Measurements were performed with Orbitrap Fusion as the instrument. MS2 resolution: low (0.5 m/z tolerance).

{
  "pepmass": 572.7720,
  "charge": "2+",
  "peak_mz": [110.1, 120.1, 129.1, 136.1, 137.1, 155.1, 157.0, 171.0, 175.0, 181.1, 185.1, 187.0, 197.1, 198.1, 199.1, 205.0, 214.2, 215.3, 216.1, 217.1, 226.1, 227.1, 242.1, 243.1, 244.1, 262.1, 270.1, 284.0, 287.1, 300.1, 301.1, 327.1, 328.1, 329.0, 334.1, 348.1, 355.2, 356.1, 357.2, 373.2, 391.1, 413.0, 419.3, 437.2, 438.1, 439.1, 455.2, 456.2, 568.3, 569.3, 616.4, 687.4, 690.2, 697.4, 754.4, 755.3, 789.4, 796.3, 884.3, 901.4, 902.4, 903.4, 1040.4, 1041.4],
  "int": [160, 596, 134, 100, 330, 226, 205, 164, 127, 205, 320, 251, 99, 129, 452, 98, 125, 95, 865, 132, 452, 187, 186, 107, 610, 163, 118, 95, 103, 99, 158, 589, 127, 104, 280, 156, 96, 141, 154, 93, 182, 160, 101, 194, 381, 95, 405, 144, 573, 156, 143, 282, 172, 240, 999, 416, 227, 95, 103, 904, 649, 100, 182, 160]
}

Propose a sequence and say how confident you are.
{"NEFGEIQGDK[+8.0142]": 0.99}

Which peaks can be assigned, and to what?
120.1 -> imm F | 137.1 -> y1-H2O | 155.1 -> y1 | 216.1 -> a2 | 226.1 -> b2-H2O | 244.1 -> b2 | 270.1 -> y2 | 327.1 -> y3 | 373.2 -> b3-H2O | 391.1 -> b3 | 437.2 -> y4-H2O | 455.2 -> y4 | 456.2 -> y4 M+1 | 568.3 -> y5 | 569.3 -> y5 M+1 | 690.2 -> b6 | 697.4 -> y6 | 754.4 -> y7 | 755.3 -> y7 M+1 | 901.4 -> y8 | 902.4 -> y8 M+1

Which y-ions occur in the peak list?
y1, y2, y3, y4, y5, y6, y7 and y8.

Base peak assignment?
Ion y7 is the peak at m/z 754.4: the last 7 residues (GEIQGDK), charge 1+.